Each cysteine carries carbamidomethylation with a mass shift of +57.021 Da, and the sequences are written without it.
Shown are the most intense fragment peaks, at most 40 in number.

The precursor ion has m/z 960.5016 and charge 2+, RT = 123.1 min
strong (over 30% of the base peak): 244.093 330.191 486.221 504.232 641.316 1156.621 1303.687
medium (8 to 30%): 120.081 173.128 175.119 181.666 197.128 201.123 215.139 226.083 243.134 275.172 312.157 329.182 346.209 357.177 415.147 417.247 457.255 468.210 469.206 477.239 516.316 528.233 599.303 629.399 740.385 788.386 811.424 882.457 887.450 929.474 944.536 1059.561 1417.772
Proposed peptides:
* SSSIEIFPDSDILVAAAGK	confident
Mods: none | Explained intensity: 64% | From protein: 6-phosphogluconolactonase (pgl, P9WQP5) | Observed mass: 1918.989 Da | Order not shown by the fragments: S1-E5, S10-I12, A17-K19
Fragment annotation:
imm. F 120.081
int. SI-28 173.128
int. SI 201.123
int. IE-28 215.139
int. IE 243.134
b3-18 244.093
y3 275.172
y4-17 329.182
y4 346.209
b4-18 357.177
int. PDSD 415.147
y5 417.247
b5-18 486.221
b5 504.232
y6 516.316
int. PDSDI 528.233
b6-18 599.303
y7 629.399
int. PDSDIL 641.316
y10 944.536
y11 1059.561
y12 1156.621
y13 1303.687

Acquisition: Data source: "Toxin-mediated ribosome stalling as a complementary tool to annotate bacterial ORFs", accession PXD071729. Taxonomy: Mycobacterium tuberculosis H37Rv. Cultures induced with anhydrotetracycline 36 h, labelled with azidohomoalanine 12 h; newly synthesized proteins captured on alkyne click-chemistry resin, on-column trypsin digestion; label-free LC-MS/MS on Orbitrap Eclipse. Enzymatic digestion was performed using trypsin. Instrument of acquisition: Orbitrap Eclipse.